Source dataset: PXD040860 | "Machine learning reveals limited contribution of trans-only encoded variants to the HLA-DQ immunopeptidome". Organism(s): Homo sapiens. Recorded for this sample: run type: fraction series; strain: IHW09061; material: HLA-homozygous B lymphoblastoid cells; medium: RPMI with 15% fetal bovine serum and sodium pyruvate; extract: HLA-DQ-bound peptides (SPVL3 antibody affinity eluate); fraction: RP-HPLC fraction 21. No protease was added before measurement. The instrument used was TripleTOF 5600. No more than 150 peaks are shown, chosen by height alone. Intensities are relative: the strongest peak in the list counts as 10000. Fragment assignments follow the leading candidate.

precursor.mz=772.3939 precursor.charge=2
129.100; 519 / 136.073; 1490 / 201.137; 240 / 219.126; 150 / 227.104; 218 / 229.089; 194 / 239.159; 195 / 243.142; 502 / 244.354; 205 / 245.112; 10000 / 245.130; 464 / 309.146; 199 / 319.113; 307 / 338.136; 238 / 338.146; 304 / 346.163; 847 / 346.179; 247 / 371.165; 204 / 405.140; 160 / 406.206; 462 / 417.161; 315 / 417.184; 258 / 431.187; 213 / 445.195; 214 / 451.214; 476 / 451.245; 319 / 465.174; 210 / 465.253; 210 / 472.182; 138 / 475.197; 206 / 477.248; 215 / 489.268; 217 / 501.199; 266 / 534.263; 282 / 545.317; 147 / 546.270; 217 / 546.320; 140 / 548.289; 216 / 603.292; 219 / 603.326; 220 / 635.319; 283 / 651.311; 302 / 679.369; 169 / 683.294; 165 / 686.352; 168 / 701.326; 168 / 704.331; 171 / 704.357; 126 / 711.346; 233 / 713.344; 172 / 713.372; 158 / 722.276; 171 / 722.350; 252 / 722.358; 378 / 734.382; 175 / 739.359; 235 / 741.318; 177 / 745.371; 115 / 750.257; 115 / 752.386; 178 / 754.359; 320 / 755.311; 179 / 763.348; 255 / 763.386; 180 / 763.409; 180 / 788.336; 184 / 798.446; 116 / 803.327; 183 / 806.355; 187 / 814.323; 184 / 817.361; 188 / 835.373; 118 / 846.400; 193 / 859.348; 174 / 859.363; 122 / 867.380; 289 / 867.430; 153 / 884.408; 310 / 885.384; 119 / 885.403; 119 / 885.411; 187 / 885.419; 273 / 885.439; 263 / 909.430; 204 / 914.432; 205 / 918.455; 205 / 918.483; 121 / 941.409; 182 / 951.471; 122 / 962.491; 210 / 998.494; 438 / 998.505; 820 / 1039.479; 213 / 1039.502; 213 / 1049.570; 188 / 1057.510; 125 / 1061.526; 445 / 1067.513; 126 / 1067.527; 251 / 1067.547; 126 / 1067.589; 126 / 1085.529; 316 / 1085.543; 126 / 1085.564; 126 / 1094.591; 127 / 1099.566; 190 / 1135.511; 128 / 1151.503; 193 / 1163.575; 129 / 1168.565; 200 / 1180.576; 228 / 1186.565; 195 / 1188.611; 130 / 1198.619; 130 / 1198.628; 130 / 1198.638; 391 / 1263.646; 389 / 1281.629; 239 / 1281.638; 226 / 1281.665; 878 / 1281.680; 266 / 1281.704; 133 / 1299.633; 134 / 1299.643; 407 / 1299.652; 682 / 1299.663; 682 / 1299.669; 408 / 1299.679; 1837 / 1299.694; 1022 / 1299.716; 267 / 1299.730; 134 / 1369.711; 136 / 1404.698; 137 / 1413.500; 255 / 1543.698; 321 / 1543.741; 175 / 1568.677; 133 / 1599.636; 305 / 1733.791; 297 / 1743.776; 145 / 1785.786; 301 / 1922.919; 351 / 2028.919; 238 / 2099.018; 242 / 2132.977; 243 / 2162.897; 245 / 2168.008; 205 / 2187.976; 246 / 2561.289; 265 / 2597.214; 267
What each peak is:
245.112	y2
346.163	y3
546.270	y5
909.430	y8
1067.527	y10
243.142	b2
406.206	b3
477.248	b4
548.289	b5
635.319	b6
722.350	b7
885.439	b8
998.494	b9
1085.529	b10
1198.638	b11
1299.663	b12
227.104	y2-18
704.331	b7-18
867.380	b8-18
1067.513	b10-18
534.263	b10-18^2
1180.576	b11-18
1281.638	b12-18
763.386	parent-18^2
338.136	internal-SSY
451.214	internal-SSYL
136.073	Y immonium
Matches:
1. NKYAASSYLSLTPE (firm)
Formula: C69H106N16O24 | Theoretical neutral mass: 1542.7566 Da | Precursor mass error: +10.8 ppm | Intensity explained: 39% | Measured neutral mass: 1542.773 Da | Order not shown by the fragments: N1-K2, P13-E14